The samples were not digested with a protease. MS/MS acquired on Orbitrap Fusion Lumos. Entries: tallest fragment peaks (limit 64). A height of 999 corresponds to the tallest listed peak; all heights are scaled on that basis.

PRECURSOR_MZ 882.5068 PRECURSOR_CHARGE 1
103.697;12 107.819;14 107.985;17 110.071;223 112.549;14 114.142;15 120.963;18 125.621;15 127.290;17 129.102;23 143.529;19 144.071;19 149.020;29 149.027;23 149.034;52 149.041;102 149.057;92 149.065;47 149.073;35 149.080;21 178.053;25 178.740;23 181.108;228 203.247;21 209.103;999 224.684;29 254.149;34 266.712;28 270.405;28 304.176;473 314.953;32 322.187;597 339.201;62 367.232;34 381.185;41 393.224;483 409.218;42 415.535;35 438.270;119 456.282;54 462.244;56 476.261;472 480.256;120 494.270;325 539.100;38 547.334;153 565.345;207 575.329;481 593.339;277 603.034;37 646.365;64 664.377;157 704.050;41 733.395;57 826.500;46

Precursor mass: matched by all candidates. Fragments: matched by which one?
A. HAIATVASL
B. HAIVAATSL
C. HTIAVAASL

Chosen: A (HAIATVASL).

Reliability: 99%
Peak labels:
  110.07 immonium H
  181.11 a_2+
  209.10 b_2+
  322.19 b_3+
  393.22 b_4+
  476.26 b_5-H2O+
  494.27 b_5+
  565.35 a_6+
  575.33 b_6-H2O+
  593.34 b_6+
  646.37 b_7-H2O+
  664.38 b_7+
  733.40 b_8-H2O+